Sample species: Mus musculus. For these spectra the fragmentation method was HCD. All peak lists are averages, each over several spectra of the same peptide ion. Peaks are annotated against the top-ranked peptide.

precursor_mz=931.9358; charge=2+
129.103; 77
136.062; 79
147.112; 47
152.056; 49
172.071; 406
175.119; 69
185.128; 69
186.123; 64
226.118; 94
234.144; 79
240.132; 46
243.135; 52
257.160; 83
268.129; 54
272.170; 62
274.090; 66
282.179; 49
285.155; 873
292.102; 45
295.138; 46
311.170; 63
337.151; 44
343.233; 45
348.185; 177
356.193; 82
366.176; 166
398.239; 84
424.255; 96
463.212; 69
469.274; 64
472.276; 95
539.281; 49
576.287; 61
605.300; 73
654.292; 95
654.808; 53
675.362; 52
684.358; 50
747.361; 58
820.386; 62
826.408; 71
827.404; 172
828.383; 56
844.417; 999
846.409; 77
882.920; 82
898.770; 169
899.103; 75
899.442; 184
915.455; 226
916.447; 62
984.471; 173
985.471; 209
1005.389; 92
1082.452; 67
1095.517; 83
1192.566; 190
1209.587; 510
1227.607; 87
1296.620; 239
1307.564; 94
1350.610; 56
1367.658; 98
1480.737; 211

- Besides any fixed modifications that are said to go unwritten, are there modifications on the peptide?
  Yes. Present: phosphorylation on S9.

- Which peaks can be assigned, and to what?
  [(129.103, "y1-H2O"), (147.112, "y1"), (172.071, "b2"), (185.128, "int(LA)"), (226.118, "int(PQ)"), (234.144, "y2"), (257.160, "a3"), (268.129, "b3-NH3"), (285.155, "b3"), (348.185, "y3"), (398.239, "b4"), (463.212, "y4"), (469.274, "b5"), (539.281, "b6-NH3"), (576.287, "y5"), (605.300, "y12-H3PO4^2"), (654.292, "y12^2"), (747.361, "y7"), (826.408, "y8-H2O"), (827.404, "y8-NH3"), (844.417, "y8"), (846.409, "y16^2"), (915.455, "y9"), (916.447, "y9 iso1"), (984.471, "y10-H3PO4"), (985.471, "y10-H3PO4 iso1"), (1082.452, "y10"), (1209.587, "y12-H3PO4"), (1296.620, "y13-H3PO4"), (1307.564, "y12"), (1367.658, "y14-H3PO4"), (1480.737, "y15-H3PO4")]

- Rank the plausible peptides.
  1. NGILASPQS(ph)APGNLDNSK (99%)

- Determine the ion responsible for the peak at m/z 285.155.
  Peak at m/z 285.155, assigned b3: the first 3 residues (NGI), charge 1+.

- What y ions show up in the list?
  y1, y2, y3, y4, y5, y7, y8, y9, y10, y12 and y16.

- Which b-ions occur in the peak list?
  b2, b3, b4 and b5.

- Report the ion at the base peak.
  The ion y8 gives the peak at m/z 844.417; it corresponds to the last 8 residues (PGNLDNSK), charge 1+.